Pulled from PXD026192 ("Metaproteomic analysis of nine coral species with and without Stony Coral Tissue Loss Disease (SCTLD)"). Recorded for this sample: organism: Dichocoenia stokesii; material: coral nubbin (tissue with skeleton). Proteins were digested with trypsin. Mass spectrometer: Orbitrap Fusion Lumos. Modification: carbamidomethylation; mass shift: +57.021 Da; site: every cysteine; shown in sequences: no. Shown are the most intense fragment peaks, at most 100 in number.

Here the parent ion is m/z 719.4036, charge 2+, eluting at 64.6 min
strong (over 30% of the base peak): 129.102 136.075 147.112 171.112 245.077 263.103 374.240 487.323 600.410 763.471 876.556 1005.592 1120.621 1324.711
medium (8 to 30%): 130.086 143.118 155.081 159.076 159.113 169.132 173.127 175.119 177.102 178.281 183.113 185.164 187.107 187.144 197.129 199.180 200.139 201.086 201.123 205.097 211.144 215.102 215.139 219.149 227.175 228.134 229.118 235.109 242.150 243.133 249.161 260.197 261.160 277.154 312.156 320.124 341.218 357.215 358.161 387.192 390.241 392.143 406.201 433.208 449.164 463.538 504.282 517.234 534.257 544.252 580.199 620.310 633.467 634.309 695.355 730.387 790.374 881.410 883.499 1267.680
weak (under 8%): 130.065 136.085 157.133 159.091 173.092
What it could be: {"LGFDEIYLINLK": "almost certain"}
Formula: C69H108N14O19
Cleavages seen: 11 of 11
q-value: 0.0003
Fragment matches: y1-18 129.102, y1-17 130.086, imm(Y) 136.075, a2 143.118, y1 147.112, b2 171.112, int(GF-28) 177.102, int(LI-28) 199.180, int(IN-28) 200.139, int(GF) 205.097, int(EI-28) 215.139, int(LI) 227.175, int(IN) 228.134, int(FD-28) 235.109, int(EI) 243.133, int(DE) 245.077, int(IY-28) 249.161, y2 260.197, int(FD) 263.103, int(IY) 277.154, int(GFD) 320.124, int(LIN) 341.218, y3-17 357.215, int(DEI) 358.161, y3 374.240, int(IYL) 390.241, int(FDE) 392.143, b4 433.208, int(GFDE) 449.164, y4 487.323, int(YLIN) 504.282, y5 600.410, y6 763.471, y7 876.556, y8 1005.592, y9 1120.621, y10 1267.680, y11 1324.711